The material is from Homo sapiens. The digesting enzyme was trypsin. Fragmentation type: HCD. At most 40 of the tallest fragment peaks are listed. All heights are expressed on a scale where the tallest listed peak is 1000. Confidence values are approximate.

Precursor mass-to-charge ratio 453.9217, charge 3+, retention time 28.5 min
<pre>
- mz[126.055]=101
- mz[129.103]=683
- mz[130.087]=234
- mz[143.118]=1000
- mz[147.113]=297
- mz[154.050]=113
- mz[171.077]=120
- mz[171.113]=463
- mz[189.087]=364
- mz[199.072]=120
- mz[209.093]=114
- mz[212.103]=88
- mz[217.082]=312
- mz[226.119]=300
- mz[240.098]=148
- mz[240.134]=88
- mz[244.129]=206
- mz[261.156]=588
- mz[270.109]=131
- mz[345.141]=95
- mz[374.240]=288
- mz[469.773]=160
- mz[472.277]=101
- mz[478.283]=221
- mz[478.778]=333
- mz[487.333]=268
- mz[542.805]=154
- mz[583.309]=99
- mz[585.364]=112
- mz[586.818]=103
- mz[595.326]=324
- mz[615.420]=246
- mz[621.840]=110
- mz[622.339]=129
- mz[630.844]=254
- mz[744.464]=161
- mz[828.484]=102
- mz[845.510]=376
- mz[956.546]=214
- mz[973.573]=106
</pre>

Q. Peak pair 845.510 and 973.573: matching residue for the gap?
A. The residue matching the gap of 128.063 is glutamine (Q), residue mass 128.059.

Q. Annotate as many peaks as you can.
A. 147.11 -> y1 +K | 261.16 -> y2 +N | 374.24 -> y3 +L | 615.42 -> y5 +KL | 744.46 -> y6 +E | 845.51 -> y7 +T | 973.57 -> y8 +Q | 595.33 -> y10²⁺ +SE | 630.84 -> y11²⁺ +A | 171.11 -> b2 +VA | 129.10 -> y1-H2O | 130.09 -> y1-NH3 | 244.13 -> y2-NH3 | 828.48 -> y7-NH3 | 956.55 -> y8-NH3 | 478.28 -> y8-H2O²⁺ | 478.78 -> y8-NH3²⁺ | 542.81 -> y9-H2O²⁺ | 586.82 -> y10-NH3²⁺ | 621.84 -> y11-H2O²⁺ | 240.13 -> b3-H2O | 143.12 -> a2 | 189.09 -> int(SE-CO) | 199.07 -> int(SE-H2O) | 217.08 -> int(SE) | 345.14 -> int(SEQ) | 472.28 -> int(TEKL) | 622.34 -> y11-H2O²⁺ M+1

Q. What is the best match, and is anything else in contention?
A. VASEQTEKLLNK 99%

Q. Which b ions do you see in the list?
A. b2.